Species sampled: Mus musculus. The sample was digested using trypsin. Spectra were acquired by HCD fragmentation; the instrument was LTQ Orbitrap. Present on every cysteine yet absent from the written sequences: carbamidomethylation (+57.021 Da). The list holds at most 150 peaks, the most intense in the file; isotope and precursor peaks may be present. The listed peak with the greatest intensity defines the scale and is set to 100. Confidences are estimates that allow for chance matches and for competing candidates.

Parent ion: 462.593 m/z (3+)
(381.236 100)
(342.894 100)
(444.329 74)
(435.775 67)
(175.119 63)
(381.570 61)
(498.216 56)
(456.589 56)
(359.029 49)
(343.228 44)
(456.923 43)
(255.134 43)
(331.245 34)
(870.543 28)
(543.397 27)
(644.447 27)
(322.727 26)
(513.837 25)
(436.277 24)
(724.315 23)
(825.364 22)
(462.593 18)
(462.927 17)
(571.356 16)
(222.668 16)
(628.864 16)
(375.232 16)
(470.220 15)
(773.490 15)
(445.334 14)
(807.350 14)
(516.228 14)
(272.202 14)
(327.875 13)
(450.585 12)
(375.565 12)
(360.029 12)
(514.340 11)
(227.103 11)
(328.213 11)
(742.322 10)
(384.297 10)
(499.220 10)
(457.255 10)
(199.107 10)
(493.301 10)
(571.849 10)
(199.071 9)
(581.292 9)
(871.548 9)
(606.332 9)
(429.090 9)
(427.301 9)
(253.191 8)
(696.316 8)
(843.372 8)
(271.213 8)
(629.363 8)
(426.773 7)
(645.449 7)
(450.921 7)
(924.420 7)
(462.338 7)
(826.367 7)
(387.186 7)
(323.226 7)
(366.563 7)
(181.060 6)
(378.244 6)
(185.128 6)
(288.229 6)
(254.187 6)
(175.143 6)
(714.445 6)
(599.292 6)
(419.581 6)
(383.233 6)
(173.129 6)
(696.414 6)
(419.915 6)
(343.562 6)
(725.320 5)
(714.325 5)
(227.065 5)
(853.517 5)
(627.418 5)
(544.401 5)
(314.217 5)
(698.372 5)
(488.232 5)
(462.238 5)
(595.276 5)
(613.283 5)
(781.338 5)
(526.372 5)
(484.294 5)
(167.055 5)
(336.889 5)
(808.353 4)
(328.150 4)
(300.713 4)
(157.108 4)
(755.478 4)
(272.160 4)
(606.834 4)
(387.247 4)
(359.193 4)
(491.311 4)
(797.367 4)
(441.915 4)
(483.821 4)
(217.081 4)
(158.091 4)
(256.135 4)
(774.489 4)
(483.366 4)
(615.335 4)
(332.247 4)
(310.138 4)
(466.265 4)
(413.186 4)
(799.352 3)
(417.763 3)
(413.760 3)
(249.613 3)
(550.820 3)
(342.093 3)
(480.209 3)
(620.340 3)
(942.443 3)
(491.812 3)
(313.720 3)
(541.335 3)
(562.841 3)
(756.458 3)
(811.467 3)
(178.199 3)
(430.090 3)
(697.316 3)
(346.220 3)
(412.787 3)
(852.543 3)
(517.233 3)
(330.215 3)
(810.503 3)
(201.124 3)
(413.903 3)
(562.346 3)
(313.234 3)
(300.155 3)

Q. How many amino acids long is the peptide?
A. The peptide has 11 residues.

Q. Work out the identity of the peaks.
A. y1 = 175.119, y2 = 331.245, y3 = 444.329, y3(2+) = 222.668, y4 = 543.397, y4(2+) = 272.202, y5 = 644.447, y5(2+) = 322.727, y6 = 773.490, y6(2+) = 387.247, y7 = 870.543, y7(2+) = 435.775, y8(2+) = 513.837, y8(3+) = 342.894, y9(2+) = 571.356, y9(3+) = 381.236, y10(2+) = 628.864, y10(3+) = 419.581, b4 = 516.228, b5 = 613.283, b6 = 742.322, b7 = 843.372, b8 = 942.443, b10(2+) = 606.332, y1-H2O = 157.108, y1-NH3 = 158.091, y2-H2O = 313.234, y2-NH3 = 314.217, y3-NH3 = 427.301, y4-NH3 = 526.372, y5-NH3 = 627.418, y5-H2O(2+) = 313.720, y6-H2O = 755.478, y6-NH3 = 756.458, y6-H2O(2+) = 378.244, y7-NH3 = 853.517, y7-H2O(2+) = 426.773, y9-H2O(2+) = 562.346, y9-NH3(2+) = 562.841, b2-H2O = 227.065, b3-H2O = 342.093, b4-H2O = 498.216, b4-H2O(2+) = 249.613, b5-H2O = 595.276, b6-H2O = 724.315, b7-H2O = 825.364, b7-H2O(2+) = 413.186, a2 = 217.081, a4 = 488.232, precursor-H2O(3+) = 456.589, precursor(3+) = 462.593, int TV-CO = 173.129, int PE-CO = 199.107, int TV = 201.124, int PE = 227.103, int K(+28.03)P = 254.187, int DK(+28.03) = 272.160, int PET-H2O = 310.138, int PET = 328.150, int DDK(+28.03) = 387.186, y5(2+) iso1 = 323.226, y2 iso1 = 332.247, y8(3+) iso1 = 343.228, y8(3+) iso2 = 343.562, y9(3+) iso1 = 381.570, y10(3+) iso1 = 419.915, y7(2+) iso1 = 436.277, y3 iso1 = 445.334, precursor-H2O(3+) iso1 = 456.923, precursor-H2O(3+) iso2 = 457.255, precursor(3+) iso1 = 462.927, b4-H2O iso1 = 499.220, y8(2+) iso1 = 514.340, b4 iso1 = 517.233, y4 iso1 = 544.401, b10(2+) iso1 = 606.834, y10(2+) iso1 = 629.363, y5 iso1 = 645.449, b6-H2O iso1 = 725.320, y6 iso1 = 774.489, b7-H2O iso1 = 826.367, y7 iso1 = 871.548

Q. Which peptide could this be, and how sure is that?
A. EDDK(+28.03)PETVIK(+28.03)R
How sure: 0.90
Also possible: none close